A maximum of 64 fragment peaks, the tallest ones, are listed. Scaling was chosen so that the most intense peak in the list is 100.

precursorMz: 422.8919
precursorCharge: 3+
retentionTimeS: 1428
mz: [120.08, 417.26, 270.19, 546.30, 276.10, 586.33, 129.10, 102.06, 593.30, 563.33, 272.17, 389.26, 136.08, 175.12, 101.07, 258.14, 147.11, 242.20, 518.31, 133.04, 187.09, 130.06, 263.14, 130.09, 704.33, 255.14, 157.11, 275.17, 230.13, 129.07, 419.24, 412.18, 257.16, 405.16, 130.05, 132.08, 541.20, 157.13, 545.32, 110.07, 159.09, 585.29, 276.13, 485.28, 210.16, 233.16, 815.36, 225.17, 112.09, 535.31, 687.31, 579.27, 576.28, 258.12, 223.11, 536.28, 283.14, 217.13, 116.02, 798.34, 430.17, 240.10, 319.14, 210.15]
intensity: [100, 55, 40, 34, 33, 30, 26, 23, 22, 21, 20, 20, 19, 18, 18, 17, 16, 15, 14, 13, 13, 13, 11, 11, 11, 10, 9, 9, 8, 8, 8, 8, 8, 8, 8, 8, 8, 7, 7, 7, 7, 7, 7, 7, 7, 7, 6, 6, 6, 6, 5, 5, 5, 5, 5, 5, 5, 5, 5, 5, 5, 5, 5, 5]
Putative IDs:
* RLFEQGNFQK 99%
Share of listed intensity explained: 54%; Bond coverage: 7 of 9; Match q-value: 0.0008; Measured neutral mass: 1265.654 Da
Labelled peaks:
| m/z | ion |
|---|---|
| 101.07 | imm. Q |
| 102.06 | imm. E |
| 112.09 | imm. R-NH3 |
| 120.08 | imm. F |
| 129.10 | y1-H2O+ |
| 130.09 | y1-NH3+ |
| 147.11 | y1+ |
| 242.20 | a2+ |
| 257.16 | y2-H2O+ |
| 258.14 | y2-NH3+ |
| 270.19 | b2+ |
| 275.17 | y2+ |
| 276.13 | internal FQ |
| 319.14 | internal GNF |
| 389.26 | a3+ |
| 417.26 | b3+ |
| 518.31 | a4+ |
| 536.28 | y4+ |
| 546.30 | b4+ |
| 576.28 | y5-NH3+ |
| 593.30 | y5+ |
| 704.33 | y6-NH3+ |

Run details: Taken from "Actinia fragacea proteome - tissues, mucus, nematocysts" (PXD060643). Species of origin: Actinia fragacea. Conditions of this sample: extract: SDT buffer protein extract, trypsin digest. Peptides were generated by digestion with trypsin. The experiment used Q Exactive HF as its mass spectrometer.